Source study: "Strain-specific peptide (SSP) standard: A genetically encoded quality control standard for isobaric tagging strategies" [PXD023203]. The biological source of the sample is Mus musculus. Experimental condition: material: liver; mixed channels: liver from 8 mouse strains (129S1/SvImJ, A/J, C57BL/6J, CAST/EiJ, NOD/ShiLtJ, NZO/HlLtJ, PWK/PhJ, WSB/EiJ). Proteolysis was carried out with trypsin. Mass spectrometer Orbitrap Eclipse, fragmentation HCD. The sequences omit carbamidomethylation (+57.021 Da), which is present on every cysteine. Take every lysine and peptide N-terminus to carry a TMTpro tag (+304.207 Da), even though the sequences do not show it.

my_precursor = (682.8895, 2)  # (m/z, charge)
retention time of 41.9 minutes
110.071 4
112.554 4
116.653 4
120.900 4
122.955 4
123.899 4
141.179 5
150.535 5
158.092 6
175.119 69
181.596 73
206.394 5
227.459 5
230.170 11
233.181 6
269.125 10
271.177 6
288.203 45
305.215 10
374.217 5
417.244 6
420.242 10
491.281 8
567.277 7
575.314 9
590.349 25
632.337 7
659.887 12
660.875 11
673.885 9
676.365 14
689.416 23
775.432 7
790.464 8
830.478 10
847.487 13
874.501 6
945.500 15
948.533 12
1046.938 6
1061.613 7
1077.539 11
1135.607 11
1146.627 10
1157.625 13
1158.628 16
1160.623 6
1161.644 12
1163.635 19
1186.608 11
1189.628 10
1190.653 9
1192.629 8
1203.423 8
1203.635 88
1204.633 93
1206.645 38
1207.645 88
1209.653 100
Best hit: GT(+27.99)VVTGTLER
Estimated probability: 0.90
Molecular formula: C52[13C]7H102N14[15N]2O20; Error: +0.9 ppm; Organism: Mus musculus
Assignments: {"158.092": "y1-17", "175.119": "y1", "305.215": "whole tag", "417.244": "y3", "491.281": "b2", "575.314": "y5", "590.349": "b3", "673.885": "p-18^2+", "676.365": "y6", "689.416": "b4", "775.432": "y7", "790.464": "b5", "847.487": "b6", "874.501": "y8", "948.533": "b7", "1061.613": "b8", "1190.653": "b9"}